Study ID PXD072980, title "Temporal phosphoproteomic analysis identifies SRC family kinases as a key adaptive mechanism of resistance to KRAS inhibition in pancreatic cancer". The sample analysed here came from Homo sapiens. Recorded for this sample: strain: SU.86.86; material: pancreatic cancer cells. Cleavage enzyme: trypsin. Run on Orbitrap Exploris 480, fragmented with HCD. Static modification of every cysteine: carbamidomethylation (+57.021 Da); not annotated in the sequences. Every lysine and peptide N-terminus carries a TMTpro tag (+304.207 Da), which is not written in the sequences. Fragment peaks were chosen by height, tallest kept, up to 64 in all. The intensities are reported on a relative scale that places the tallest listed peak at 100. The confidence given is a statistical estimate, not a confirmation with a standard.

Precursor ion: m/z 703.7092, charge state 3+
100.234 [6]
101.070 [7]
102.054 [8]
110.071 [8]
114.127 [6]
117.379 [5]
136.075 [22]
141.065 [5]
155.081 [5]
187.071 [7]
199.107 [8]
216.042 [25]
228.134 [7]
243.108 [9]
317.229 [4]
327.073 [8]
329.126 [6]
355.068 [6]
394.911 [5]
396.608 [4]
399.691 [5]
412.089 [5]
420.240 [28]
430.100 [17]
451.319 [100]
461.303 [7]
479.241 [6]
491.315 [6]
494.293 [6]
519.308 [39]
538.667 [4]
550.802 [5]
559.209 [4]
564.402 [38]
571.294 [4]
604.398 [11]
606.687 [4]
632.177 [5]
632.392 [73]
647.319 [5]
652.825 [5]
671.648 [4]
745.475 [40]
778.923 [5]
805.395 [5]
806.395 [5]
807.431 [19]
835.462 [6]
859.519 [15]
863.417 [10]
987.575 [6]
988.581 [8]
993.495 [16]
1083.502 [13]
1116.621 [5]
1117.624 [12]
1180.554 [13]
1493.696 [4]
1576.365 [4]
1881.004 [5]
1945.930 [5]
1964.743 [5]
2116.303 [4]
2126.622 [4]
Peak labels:
451.319 y1
632.392 b3
745.475 b4
519.308 b2
564.402 y2
420.240 b1
216.042 Imm-Y(ph)
136.075 Imm-Y
807.431 y3
430.100 internal GEY[Phospho]
993.495 y5
859.519 b5
604.398 a3
243.108 internal NQ
102.054 Imm-E
187.071 internal EG
101.070 Imm-Q
228.134 internal IN
987.575 b6
491.315 a2
412.089 internal GEY[Phospho]-H2O
1116.621 b7
Top hit: DVIINQEGEY[Phospho]IK
Estimated confidence: 99%
Other contenders: none
Mods: phosphorylation on Y10; Molecular formula: C79[13C]14H152N17[15N]4O31P; Monoisotopic mass: 2108.1052 Da; Error: +0.3 ppm; Intensity explained: 67%; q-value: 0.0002; Source protein: Echinoderm microtubule-associated protein-like 4 (EML4, Q9HC35); Location: 217-228; Protein's organism: Homo sapiens; Observed mass: 2108.106 Da